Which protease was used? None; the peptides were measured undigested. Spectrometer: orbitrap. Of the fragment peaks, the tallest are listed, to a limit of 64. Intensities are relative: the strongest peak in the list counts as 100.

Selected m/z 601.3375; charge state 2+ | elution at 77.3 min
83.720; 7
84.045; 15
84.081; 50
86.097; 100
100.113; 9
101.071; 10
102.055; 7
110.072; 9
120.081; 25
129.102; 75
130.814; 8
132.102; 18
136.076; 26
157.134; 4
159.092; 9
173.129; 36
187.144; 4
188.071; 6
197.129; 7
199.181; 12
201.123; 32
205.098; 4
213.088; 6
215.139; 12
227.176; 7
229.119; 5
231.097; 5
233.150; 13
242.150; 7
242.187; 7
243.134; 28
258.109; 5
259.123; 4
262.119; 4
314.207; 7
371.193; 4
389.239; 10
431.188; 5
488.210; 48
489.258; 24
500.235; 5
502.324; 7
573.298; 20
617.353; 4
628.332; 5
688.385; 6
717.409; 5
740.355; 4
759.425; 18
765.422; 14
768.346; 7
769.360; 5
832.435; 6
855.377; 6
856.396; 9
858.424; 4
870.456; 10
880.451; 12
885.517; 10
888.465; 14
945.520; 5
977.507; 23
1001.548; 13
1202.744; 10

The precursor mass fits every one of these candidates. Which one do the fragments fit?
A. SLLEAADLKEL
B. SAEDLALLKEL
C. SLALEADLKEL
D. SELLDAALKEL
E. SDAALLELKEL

Answer: A

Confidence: almost certain
Fragment matches:
| m/z | ion |
|---|---|
| 86.097 | Imm-L/I |
| 84.081 | Imm-K-NH3 |
| 173.129 | a2+ |
| 201.123 | b2+ |
| 243.134 | y2-H2O+ |
| 759.425 | y7+ |
| 132.102 | y1+ |
| 84.045 | Imm-E-H2O |
| 888.465 | y8+ |
| 1001.548 | y9+ |
| 870.456 | y8-H2O+ |
| 389.239 | y3+ |
| 102.055 | Imm-E |
| 314.207 | b3+ |
| 502.324 | y4+ |
| 688.385 | y6+ |
| 258.109 | int(AAD) |
| 617.353 | y5+ |
| 371.193 | int(AADL) |